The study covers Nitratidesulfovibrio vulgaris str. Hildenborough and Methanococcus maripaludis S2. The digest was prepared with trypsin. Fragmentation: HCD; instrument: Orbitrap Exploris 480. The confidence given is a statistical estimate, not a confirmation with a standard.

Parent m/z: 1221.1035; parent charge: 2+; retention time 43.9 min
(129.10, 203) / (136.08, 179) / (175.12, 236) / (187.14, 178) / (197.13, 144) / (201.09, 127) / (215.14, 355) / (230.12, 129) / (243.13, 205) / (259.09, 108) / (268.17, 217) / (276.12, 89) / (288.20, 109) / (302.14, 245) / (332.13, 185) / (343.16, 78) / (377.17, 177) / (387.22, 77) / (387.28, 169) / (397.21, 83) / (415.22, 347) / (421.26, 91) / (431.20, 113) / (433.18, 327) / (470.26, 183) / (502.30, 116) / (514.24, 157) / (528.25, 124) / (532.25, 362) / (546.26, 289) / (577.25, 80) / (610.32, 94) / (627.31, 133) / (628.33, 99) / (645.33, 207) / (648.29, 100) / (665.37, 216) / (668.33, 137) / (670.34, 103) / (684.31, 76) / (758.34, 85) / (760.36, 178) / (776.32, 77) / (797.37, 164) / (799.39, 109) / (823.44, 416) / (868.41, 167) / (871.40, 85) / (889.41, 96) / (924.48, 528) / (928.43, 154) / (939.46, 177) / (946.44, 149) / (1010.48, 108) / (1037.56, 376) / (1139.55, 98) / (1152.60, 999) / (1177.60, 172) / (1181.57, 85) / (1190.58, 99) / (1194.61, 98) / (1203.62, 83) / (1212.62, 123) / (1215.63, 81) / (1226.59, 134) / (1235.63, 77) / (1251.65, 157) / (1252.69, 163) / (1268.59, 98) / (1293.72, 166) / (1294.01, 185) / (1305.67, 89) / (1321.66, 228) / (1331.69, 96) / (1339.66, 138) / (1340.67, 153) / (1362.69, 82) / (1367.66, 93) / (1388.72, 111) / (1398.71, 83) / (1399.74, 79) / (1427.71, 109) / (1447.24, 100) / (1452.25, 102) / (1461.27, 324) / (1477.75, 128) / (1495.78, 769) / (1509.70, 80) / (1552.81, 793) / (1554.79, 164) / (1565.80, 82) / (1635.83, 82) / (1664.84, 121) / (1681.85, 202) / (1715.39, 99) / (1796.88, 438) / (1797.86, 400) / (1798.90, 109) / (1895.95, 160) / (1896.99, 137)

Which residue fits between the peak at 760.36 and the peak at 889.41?
The two peaks differ by 129.05; this matches glutamate (E), residue mass 129.04.

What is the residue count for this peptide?
It contains 22 residues.

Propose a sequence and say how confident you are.
ITAEMVDEGPFVDITGTYDVIR (very strong)

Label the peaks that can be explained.
1152.60: y10 | 1552.81: y14 | 1495.78: y13 | 924.48: y8 | 1796.88: y16 | 823.44: y7 | 1037.56: y9 | 215.14: b2 | 415.22: b4 | 433.18: int. TAEM | 546.26: b5 | 302.14: int. TAE | 175.12: y1 | 268.17: b3-H2O | 665.37: y5 | 645.33: b6 | 1681.85: y15 | 332.13: int. AEM | 136.08: Y immonium | 187.14: a2 | 760.36: b7 | 387.28: y3 | 1895.95: y17 | 1251.65: y11 | 197.13: b2-H2O | 627.31: b6-H2O | 201.09: int. AE | 528.25: b5-H2O | 1664.84: y15-NH3 | 502.30: y4 | 431.20: int. AEMV | 288.20: y2 | 889.41: b8 | 871.40: b8-H2O | 397.21: b4-H2O
Probable second peptide in the scan: AAEAPVEEAAAEEVVEEAAAETQE, charge 2, m/z 1222.05; its peaks: 276.12: y2 | 343.16: b4 | 377.17: y3 | 577.25: y5 | 648.29: y6 | 668.33: b7 | 797.37: b8 | 1010.48: b11